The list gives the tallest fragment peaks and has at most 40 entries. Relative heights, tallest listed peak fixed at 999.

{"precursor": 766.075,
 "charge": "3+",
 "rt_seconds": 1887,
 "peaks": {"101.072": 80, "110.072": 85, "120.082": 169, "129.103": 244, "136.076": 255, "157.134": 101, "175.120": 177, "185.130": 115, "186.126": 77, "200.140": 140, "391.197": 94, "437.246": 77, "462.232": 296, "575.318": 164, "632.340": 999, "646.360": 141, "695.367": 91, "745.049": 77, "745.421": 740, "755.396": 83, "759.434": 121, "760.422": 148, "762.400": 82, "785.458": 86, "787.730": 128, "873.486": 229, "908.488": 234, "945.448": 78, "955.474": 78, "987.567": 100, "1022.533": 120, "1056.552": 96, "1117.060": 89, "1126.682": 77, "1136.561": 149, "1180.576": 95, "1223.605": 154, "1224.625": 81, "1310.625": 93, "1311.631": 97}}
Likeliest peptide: IAGKEFINLSSNNYLGLATDR, 99%
Modified residues: none; Elemental formula: C101H162N28O33; Calculated monoisotopic mass: 2295.1859 Da; Share of listed intensity explained: 73%; Cleavages seen: 15 of 20; Protein match: 8-amino-7-oxononanoate synthase (DEACI_1361, A0A8S0W2I6); Location: 39-59; Order not fixed by the main ion series: I1-A2, G3-F6, T19-D20
Ions assigned: 175.120 = y1, 391.197 = y3, 462.232 = y4, 575.318 = y5, 632.340 = y6, 745.421 = y7, 908.488 = y8, 1022.533 = y9, 1136.561 = y10, 1223.605 = y11, 1310.625 = y12, 1056.552 = y19^2+, 185.130 = b2, 646.360 = b6, 759.434 = b7, 873.486 = b8, 437.246 = b8^2+, 955.474 = y17-NH3^2+, 157.134 = a2, 186.126 = int. GK, 120.082 = Imm-F, 136.076 = Imm-Y, 1311.631 = y12 M+1

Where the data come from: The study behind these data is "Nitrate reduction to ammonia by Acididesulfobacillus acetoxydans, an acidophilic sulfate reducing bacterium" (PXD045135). Sample: Acididesulfobacillus acetoxydans. The sample: strain: DSM 29876; material: cells; medium: anoxic basal medium with glycerol and yeast extract; time: mid-exponential phase; treatment: nitrate as electron acceptor (20 mM nitrate). The protease used was trypsin. The peptide ions were fragmented by HCD; the mass spectrometer was Orbitrap Exploris 480.